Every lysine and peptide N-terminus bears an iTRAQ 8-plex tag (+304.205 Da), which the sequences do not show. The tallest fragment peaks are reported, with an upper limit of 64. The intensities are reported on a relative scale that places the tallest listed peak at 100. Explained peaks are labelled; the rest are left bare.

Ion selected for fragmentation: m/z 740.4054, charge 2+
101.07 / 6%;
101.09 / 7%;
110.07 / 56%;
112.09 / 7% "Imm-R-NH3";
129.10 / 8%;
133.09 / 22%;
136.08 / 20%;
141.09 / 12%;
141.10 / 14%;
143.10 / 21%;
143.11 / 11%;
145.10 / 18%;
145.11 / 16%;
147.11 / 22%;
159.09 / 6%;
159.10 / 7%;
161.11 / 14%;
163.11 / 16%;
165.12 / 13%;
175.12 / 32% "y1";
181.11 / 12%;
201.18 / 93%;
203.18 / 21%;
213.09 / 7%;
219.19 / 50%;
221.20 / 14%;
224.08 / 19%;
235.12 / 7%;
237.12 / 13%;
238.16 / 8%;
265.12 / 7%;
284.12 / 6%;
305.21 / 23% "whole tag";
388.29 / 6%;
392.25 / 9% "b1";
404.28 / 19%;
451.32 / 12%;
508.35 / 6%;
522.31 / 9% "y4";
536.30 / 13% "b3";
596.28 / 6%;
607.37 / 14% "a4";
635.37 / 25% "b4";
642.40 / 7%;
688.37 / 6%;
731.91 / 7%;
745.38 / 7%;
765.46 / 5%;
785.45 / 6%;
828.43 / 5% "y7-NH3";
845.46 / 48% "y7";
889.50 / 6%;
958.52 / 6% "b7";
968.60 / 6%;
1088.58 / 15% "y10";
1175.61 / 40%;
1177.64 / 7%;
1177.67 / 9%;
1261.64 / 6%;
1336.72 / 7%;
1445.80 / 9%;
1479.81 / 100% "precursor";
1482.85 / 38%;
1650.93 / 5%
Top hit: SSGVPPEVFTR - secure
Modifications: only the fixed ones
Precursor mass error: -5.0 ppm
Share of listed intensity explained: 29%
Backbone bonds with an ion: 5 of 10
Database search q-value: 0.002
Neutral mass: 1478.796 Da

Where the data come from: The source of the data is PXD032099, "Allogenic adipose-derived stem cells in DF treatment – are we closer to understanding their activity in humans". The sample originates from Homo sapiens. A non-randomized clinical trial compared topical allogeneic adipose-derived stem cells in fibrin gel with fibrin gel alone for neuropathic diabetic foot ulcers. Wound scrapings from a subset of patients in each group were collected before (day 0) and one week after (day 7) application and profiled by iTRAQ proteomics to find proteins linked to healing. Experimental condition: material: wound scraping; clinical group: neuropathic diabetic foot ulcer. Proteins were subjected to digestion with trypsin. Acquisition was done on Q Exactive. Multiply charged fragments may be listed at their singly charged m/z, since the data were charge-deconvoluted.